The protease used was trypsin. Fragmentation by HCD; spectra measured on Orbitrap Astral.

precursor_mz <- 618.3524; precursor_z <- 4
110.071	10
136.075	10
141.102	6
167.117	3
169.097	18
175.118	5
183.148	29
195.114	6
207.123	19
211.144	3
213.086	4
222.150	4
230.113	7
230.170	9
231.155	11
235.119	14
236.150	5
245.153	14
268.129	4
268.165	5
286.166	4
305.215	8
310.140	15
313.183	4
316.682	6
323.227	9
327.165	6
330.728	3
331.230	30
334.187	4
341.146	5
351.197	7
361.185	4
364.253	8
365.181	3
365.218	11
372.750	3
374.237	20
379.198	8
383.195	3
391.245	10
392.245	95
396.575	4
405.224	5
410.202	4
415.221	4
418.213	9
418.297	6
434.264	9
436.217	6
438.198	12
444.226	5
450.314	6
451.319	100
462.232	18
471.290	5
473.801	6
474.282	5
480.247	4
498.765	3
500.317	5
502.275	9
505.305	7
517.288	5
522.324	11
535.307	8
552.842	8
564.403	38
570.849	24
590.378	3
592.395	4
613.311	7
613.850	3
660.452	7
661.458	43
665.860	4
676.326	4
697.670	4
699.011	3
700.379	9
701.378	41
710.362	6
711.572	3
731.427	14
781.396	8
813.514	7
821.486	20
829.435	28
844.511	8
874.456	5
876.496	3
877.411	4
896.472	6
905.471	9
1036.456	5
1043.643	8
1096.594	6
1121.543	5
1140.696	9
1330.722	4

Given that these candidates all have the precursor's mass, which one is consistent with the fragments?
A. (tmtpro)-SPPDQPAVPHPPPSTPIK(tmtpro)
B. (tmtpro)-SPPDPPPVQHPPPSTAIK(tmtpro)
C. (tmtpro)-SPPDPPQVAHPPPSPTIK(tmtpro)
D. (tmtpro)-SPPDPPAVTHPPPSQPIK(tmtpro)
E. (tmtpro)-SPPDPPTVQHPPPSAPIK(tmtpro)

Candidate A, (tmtpro)-SPPDQPAVPHPPPSTPIK(tmtpro). Count of matched b and y ions: 17 for A, 4 for B, 11 for C, 7 for D and 7 for E.

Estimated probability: 99%
Peak labels: 110.07 -> immonium H; 141.10 -> int. PA-CO; 167.12 -> int. PP-CO; 169.10 -> int. PA; 183.15 -> int. PI-CO; 195.11 -> int. PP; 207.12 -> int. PH-CO; 211.14 -> int. PI; 213.09 -> int. PD; 235.12 -> int. PH; 268.17 -> int. PAV; 305.22 -> tag ion; 310.14 -> int. PPD; 331.23 -> y3++; 334.19 -> int. VPH; 341.15 -> int. PDQ; 364.25 -> a1; 365.22 -> int. PAVP; 372.75 -> y4-H2O++; 379.20 -> int. PPPS; 383.20 -> int. PPST; 392.25 -> b1; 405.22 -> int. AVPH; 438.20 -> int. PPDQ; 451.32 -> y1; 471.29 -> b2-H2O; 473.80 -> y6++; 480.25 -> int. PPPST; 502.28 -> int. PAVPH; 522.32 -> y7++; 564.40 -> y2; 570.85 -> y8++; 613.31 -> int. PHPPPS; 613.85 -> prec-H2O++++; 661.46 -> y3; 665.86 -> b10++; 701.38 -> b4; 821.49 -> y13++; 829.44 -> b5; 876.50 -> y14-H2O++; 896.47 -> b15-H2O++; 905.47 -> b15++; 1043.64 -> y7; 1096.59 -> b8; 1140.70 -> y8; 1330.72 -> b10